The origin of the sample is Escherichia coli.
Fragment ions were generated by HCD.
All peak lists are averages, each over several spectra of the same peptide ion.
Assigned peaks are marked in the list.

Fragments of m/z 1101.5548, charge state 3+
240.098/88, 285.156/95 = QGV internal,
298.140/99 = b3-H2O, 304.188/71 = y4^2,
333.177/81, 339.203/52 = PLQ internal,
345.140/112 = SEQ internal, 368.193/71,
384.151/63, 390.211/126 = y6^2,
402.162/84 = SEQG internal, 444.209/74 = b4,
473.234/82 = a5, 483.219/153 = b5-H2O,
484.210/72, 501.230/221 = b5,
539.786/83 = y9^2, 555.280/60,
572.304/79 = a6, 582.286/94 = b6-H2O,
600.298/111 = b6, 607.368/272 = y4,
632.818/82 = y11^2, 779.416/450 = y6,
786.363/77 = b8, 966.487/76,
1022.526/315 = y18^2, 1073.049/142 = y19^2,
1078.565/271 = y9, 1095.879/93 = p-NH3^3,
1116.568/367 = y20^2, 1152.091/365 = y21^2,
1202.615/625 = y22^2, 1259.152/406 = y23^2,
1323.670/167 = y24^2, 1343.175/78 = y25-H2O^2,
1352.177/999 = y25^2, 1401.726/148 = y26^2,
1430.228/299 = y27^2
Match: VSEQGVGELTASTPLQEQAIADALDGDYRLR
Certainty: 90%
Other possibilities: none in contention
Modifications: none
Bond coverage: 14 of 30
Protein: Uncharacterized protein YfeY (yfeY, P76537)
Location: 41-71
Organism: Escherichia coli
Order not fixed by the main ion series: V1-Q4, P14-I20, A21-D22, A23-D25, G26-D27, Y28-R31